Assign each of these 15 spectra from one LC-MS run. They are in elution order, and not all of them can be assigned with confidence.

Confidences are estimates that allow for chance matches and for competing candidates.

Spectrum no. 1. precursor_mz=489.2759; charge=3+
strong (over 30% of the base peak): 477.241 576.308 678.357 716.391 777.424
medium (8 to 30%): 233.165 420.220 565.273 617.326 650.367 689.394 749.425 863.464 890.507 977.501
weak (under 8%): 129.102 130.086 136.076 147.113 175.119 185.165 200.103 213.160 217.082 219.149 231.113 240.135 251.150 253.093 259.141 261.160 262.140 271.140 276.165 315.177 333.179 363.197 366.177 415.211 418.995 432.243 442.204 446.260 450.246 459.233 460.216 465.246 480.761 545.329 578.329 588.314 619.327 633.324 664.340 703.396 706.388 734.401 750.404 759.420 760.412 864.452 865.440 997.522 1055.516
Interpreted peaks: -
Possible sequences: unknown

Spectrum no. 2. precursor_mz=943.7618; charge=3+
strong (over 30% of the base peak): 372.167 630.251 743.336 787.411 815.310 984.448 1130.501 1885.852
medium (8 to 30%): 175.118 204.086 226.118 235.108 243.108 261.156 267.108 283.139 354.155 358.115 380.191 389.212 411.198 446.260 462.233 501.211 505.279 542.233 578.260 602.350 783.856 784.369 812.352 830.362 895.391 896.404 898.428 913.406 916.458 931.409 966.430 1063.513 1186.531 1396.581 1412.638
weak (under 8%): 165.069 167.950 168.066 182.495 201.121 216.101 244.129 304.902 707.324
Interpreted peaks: y7 (787.411), b5 (630.251), b6 (743.336), b3 (372.167), b4 (501.211), int. PAN (283.139), int. PANQ (411.198), y4 (505.279), y8 (916.458), b7 (830.362), y9 (1063.513), b7-18 (812.352), b2 (235.108), b3-18 (354.155)
Possible sequences:
1. AYHEQ(+0.98)LSVM(+15.99)EITNAC(+57.02)FEPANQMVK as its M+2 isotope, 90%
Bonds covered: 10 of 23; Stretches of unproven order: A1-Y2, V8-C15, P18-N20, Q21-K24

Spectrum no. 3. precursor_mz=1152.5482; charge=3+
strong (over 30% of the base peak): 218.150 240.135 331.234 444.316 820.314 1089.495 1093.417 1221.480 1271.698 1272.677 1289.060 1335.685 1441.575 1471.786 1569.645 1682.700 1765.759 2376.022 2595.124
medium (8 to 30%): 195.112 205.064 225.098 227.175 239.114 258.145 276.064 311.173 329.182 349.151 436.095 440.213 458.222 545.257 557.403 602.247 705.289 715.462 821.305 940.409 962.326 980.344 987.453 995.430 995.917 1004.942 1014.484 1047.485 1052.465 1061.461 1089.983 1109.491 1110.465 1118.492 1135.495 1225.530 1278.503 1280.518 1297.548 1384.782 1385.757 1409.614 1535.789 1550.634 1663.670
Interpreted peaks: -
Possible sequences: no peptide assigned

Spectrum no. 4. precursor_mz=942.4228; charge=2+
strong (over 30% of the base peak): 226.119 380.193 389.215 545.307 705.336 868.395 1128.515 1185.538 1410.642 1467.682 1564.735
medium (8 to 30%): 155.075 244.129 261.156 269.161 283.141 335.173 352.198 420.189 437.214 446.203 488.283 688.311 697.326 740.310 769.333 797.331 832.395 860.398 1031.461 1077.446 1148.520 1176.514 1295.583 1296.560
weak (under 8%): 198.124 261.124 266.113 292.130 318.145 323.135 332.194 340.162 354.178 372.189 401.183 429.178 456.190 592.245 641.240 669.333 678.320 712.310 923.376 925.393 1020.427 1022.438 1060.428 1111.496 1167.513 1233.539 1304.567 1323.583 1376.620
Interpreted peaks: y11 (1185.538), y10 (1128.515), y15 (1564.735), y4 (389.215), y7 (705.336), int. PQ (226.119), y8 (868.395), y13 (1410.642), y6 (545.307), y14 (1467.682), int. PGPQ (380.193), y2 (261.156), int. GPQ (283.141), y12-17 (1296.560), y7-17 (688.311), y2-17 (244.129), y5 (488.283), y9 (1031.461), int. PGPQG (437.214), int. QGPY (446.203), int. PYYC(+57.02)GV (740.310), int. PYYC(+57.02)G (641.240), y3 (332.194), int. PQ-28 (198.124), int. GPY (318.145), b5-18 (456.190), y10-17 (1111.496), a3 (292.130), int. GPQG (340.162), int. PY (261.124), y4-17 (372.189)
Possible sequences:
1. N(+0.98)GFPGPQGPYYC(+57.02)GVGANK, 98%
Bonds covered: 13 of 17; Stretches of unproven order: N1-F3, P6-Q7, N17-K18

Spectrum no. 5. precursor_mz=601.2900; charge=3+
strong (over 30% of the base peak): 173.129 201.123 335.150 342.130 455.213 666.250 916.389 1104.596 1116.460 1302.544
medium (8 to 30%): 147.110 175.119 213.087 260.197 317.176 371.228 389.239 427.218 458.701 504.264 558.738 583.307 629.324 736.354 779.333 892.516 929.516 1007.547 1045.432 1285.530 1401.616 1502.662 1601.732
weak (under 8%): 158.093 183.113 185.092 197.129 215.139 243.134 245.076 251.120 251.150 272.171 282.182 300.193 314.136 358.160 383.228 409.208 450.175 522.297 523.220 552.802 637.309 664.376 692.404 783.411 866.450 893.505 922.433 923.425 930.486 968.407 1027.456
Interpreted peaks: -
Possible sequences: none found

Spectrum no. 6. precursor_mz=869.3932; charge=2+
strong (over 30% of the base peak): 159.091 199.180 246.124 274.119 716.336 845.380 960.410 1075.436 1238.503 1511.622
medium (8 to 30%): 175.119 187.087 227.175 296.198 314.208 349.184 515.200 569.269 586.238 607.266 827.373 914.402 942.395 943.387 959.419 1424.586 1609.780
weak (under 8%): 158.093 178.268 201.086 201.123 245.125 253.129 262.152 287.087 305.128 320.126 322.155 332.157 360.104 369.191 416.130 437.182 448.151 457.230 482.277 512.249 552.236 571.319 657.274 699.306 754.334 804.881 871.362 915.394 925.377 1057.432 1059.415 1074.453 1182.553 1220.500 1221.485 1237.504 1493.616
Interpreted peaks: y7 (845.380), y8 (960.410), y10 (1238.503), y9 (1075.436), y12 (1511.622), a2 (199.180), y6 (716.336), int. SW-28 (246.124), int. SW (274.119), imm(W) (159.091), b2 (227.175), y5 (569.269), y11 (1424.586), b3 (314.208), y1 (175.119), y8-17 (943.387), y7-18 (827.373), y8-18 (942.395), y3 (349.184), b3-18 (296.198), y10-17 (1221.485), y9-18 (1057.432), y3-17 (332.157), y4 (512.249), y2 (262.152), y12-18 (1493.616), y6-17 (699.306), y10-18 (1220.500), int. IS (201.123), y2-17 (245.125), y5-17 (552.236), int. SWY (437.182), b4-18 (482.277), y1-17 (158.093), int. DN(+0.98)E (360.104)
Possible sequences:
1. LISWYDN(+0.98)EFGYSSR, 99%
Bonds covered: 12 of 13; Stretches of unproven order: none

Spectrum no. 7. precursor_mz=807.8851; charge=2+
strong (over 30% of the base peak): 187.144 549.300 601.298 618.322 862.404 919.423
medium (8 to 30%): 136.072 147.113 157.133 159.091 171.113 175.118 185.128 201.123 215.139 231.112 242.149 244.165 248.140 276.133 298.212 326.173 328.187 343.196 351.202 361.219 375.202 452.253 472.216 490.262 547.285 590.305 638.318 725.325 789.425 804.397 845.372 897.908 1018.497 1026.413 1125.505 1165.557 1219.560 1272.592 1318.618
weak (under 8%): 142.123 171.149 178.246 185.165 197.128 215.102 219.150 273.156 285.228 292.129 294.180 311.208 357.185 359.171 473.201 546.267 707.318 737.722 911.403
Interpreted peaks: a2 (187.144), y5 (549.300), b3 (343.196), b2 (215.139), y1 (147.113), int. QFV (375.202), y4 (452.253), y3 (351.202), b4 (490.262), y9 (1125.505), imm(W) (159.091), b3-17 (326.173), b2-18 (197.128), y7 (911.403), y2 (294.180)
Possible sequences:
1. TIQFVDW(+15.99)C(+57.02)PTGFK, 40%
2. TIQFVDWC(+57.02)P(+15.99)TGFK, 30%

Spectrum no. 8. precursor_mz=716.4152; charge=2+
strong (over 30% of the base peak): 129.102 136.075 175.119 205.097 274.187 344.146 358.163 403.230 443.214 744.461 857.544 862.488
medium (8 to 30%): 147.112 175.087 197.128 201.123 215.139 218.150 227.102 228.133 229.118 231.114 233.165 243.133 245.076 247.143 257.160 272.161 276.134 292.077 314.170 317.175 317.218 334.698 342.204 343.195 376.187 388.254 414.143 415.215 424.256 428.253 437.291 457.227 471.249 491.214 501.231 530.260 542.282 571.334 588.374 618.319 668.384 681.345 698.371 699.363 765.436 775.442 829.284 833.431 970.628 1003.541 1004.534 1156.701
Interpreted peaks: y9 (857.544), b2 (205.097), y8 (744.461), y1-18 (129.102), y2-17 (201.123), y10 (970.628), int. SLA (272.161), y1 (147.112), y4 (388.254), b3 (276.134), y12 (1156.701), y6 (588.374), y2 (218.150), y3 (317.218)
Possible sequences:
1. FGAN(+0.98)AILGVSLAVAK, 98%
Bonds covered: 10 of 14; Stretches of unproven order: F1-G2, N4-A5, G8-V9, S10-L11

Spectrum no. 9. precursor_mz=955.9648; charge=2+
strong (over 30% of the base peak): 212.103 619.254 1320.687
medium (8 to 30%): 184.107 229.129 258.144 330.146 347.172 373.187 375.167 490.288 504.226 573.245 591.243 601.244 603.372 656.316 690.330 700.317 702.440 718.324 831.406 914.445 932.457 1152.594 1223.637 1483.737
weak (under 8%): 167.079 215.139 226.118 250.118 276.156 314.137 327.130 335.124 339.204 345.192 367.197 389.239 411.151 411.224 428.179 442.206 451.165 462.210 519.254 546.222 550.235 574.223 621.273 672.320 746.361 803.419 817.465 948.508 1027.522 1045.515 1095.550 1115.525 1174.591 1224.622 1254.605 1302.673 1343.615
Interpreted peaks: -
Possible sequences: unidentified

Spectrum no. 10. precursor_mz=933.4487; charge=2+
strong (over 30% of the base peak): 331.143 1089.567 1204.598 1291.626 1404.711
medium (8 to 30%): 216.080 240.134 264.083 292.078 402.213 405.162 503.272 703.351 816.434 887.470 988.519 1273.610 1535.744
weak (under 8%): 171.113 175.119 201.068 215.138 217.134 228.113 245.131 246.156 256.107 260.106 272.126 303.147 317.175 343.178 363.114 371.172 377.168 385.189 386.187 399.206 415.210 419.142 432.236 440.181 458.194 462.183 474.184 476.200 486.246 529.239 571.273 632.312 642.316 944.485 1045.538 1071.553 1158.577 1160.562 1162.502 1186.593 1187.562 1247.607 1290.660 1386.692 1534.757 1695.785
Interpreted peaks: y12 (1291.626), y10 (1089.567), y11 (1204.598), b3 (331.143), y13 (1404.711), y9 (988.519), y14 (1535.744), y6 (703.351), y4 (503.272), int. C(+57.02)M (292.078), int. C(+57.02)ML (405.162), int. C(+57.02)M-28 (264.083), y8 (887.470), y12-18 (1273.610), y7 (816.434), y1 (175.119), y11-17 (1187.562), b2 (171.113), y3 (432.236), y5 (632.312), b4 (462.183), y13-18 (1386.692), y2 (246.156), int. VC(+57.02) (260.106), a3 (303.147), y11-18 (1186.593), y3-17 (415.210), y15 (1695.785), int. ML-28 (217.134), y10-18 (1071.553), int. ML (245.131), int. AEA (272.126), y4-17 (486.246)
Possible sequences:
1. AVC(+57.02)MLSN(+0.98)TTAIAEAWAR, 99%
Bonds covered: 15 of 16; Stretches of unproven order: A1-V2

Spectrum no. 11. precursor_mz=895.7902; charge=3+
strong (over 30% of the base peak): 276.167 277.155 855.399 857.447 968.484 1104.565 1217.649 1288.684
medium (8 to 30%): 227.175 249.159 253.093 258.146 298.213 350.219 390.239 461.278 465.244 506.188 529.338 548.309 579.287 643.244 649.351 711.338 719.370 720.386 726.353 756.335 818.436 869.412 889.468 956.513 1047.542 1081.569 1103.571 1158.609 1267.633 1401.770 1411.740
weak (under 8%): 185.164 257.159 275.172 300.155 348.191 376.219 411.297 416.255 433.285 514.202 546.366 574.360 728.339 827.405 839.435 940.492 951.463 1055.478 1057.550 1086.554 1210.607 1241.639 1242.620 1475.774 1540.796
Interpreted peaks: b7 (855.399), b8 (968.484), y8 (857.447), y7 (720.386), b3 (350.219), b11 (1267.633), b6 (726.353), y9 (956.513), y6 (649.351), y11 (1158.609), y2-17 (258.146), b5 (579.287), b4 (465.244), y5 (548.309), int. DNFE (506.188), y12-64 (1241.639), y8-18 (839.435), b10 (1210.607), b8-17 (951.463), a7 (827.405), y3 (376.219), a8 (940.492), int. VE(+14.02)G (300.155), y2 (275.172), a2 (185.164), y2-18 (257.159), int. HDNF (514.202)
Possible sequences:
1. VIHDNFEIVE(+14.02)GLM(+15.99)TTVHATTATQK, 55%

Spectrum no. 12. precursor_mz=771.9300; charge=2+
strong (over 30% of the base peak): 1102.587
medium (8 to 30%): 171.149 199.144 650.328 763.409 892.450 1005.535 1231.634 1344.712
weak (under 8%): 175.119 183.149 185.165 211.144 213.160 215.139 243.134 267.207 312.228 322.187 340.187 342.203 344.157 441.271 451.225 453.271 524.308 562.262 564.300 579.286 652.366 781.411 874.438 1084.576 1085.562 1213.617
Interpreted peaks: -
Possible sequences: no confident match

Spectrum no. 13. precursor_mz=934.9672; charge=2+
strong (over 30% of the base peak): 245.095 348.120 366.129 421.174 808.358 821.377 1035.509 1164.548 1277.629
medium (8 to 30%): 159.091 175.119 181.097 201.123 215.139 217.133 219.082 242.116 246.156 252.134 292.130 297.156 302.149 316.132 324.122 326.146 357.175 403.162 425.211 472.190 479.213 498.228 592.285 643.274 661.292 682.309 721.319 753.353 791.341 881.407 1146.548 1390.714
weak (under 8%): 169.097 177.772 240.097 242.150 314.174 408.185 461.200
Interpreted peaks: -
Possible sequences: not identified

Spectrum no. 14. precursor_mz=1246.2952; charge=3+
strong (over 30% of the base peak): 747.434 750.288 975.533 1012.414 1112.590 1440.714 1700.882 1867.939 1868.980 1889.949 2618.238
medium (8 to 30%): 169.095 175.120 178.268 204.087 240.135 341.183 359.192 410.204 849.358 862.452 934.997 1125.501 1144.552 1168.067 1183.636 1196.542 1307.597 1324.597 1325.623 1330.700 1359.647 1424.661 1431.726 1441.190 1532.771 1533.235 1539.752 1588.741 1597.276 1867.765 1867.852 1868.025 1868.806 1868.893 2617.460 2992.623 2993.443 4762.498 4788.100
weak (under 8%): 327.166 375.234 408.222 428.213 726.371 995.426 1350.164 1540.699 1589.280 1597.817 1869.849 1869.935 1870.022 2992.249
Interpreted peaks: y7 (747.434), y16 (1700.882), y25 (2618.238), y10 (1112.590), y9 (975.533), y27^2 (1440.714), y18 (1868.980), b18 (1868.893), y11 (1183.636), y28 (2993.443), y8 (862.452), y29^2 (1532.771), y27-18^2 (1431.726), b15 (1539.752), y18^2 (934.997), y1 (175.120), int. PA (169.095), y12 (1330.700), y22^2 (1168.067), b4 (359.192), b4-18 (341.183), b3-18 (240.135), b5-18 (428.213), y3 (375.234), b8-18 (726.371), y26-18^2 (1350.164)
Possible sequences:
1. GSITSVQAIYVPADDLTDPAPATTFAHLDATTVLSR with a sodium ion in place of a proton (+21.982 Da); the site is not settled, 40%

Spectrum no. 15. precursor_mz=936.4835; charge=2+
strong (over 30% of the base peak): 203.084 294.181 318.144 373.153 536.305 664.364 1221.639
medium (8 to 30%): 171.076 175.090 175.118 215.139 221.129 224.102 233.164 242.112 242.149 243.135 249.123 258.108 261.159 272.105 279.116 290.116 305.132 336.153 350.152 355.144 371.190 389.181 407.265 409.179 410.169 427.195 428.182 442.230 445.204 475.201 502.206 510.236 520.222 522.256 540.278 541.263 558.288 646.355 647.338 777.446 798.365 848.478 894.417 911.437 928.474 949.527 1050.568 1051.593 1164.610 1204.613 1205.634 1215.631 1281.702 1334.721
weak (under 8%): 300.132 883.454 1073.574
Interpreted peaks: -
Possible sequences: not identified

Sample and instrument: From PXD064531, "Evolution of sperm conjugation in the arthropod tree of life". The sample: organism: Lepyronia quadrangularis; material: spermatostyles (pooled from several males); extract: SDS-PAGE gel slice, in-gel tryptic digest; fraction: gel slice 3. The digestion used trypsin. Spectrometer: Orbitrap Fusion Lumos.